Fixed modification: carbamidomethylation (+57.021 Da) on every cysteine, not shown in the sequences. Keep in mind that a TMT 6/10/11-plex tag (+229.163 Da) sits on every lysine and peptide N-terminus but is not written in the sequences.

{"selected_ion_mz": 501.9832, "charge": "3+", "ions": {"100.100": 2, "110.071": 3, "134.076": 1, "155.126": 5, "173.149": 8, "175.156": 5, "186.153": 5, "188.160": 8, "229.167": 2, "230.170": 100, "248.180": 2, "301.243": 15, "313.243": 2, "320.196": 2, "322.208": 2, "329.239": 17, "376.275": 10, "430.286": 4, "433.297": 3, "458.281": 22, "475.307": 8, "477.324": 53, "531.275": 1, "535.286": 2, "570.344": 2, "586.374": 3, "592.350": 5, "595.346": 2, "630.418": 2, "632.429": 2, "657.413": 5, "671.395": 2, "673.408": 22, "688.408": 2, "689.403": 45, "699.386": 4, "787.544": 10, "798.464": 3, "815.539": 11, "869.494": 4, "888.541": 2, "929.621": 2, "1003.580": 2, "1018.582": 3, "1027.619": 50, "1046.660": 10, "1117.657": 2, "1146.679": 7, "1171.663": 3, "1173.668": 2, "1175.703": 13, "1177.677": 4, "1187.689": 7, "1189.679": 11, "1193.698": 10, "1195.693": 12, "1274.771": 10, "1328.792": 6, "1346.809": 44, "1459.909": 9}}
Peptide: VEKPDTK
Reliability: confident
Bond coverage: 6 of 6
Source protein: Large ribosomal subunit protein eL6 (RPL6, Q02878)
Position in protein: 6-12
Protein's organism: Homo sapiens
Measured neutral mass: 1502.928 Da
Assigned peaks:
m/z 230.170: intact tag
m/z 301.243: a1+
m/z 329.239: b1+
m/z 376.275: y1+
m/z 430.286: a2+
m/z 458.281: b2+
m/z 477.324: y2+
m/z 570.344: int KPD
m/z 592.350: y3+
m/z 671.395: y4-H2O+
m/z 689.403: y4+
m/z 699.386: int EKPD
m/z 787.544: a3+
m/z 815.539: b3+
m/z 1027.619: b5+
m/z 1046.660: y5+
m/z 1175.703: y6+

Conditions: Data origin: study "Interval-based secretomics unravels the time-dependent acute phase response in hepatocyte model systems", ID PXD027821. Sampled organism(s): Homo sapiens. Sample conditions: material: secretome (cell culture supernatant). Cleaved with trypsin. These spectra were measured on Q Exactive.